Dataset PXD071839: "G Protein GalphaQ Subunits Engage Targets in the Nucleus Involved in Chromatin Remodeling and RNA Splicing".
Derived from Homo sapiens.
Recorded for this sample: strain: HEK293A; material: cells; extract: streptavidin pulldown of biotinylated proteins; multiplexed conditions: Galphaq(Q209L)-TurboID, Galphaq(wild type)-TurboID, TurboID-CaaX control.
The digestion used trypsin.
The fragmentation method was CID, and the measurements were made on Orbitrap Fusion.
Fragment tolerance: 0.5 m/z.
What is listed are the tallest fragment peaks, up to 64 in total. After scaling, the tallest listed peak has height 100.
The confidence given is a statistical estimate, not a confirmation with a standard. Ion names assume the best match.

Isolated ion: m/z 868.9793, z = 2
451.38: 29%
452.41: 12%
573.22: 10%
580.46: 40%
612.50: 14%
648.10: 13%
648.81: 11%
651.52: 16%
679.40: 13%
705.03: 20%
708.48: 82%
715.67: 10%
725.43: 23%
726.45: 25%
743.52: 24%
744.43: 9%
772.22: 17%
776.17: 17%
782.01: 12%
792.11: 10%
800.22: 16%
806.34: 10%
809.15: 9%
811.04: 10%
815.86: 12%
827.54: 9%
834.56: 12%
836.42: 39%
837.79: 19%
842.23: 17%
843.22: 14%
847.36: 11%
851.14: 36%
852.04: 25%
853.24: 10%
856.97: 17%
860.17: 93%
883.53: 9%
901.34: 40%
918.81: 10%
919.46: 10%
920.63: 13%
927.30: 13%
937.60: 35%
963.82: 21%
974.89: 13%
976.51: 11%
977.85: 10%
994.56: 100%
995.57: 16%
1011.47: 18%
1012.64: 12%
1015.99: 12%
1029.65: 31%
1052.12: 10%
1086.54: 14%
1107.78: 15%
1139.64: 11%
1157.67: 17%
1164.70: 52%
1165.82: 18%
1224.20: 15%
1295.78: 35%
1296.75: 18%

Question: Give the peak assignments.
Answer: y1 +K(tmtpro) 451.38, y2 +E 580.46, y3 +A 651.52, y4 +G 708.48, y5 +Q 836.42, y6 +T 937.60, y7 +G 994.56, y8 +L 1107.78, y9 +G 1164.70, y10 +M 1295.78, y11²⁺ +I 705.03, b5 573.22, b7 +GL 743.52, b10 +GTQ 1029.65, b11 +G 1086.54, b12 +A 1157.67, b7-H2O 725.43, b7-NH3 726.45, b9-H2O 883.53, b12-H2O 1139.64, precursor-H2O²⁺ 860.17, y1 M+1 452.41, b7 M+1 744.43, y7 M+1 995.57, y9 M+1 1165.82, y10 M+1 1296.75

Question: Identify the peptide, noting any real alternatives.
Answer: {"NTLIMGLGTQGAEK(tmtpro)": "99%"}

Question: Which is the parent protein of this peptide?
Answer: E3 ubiquitin-protein ligase MIB1 (MIB1, Q86YT6), residues 736 to 749.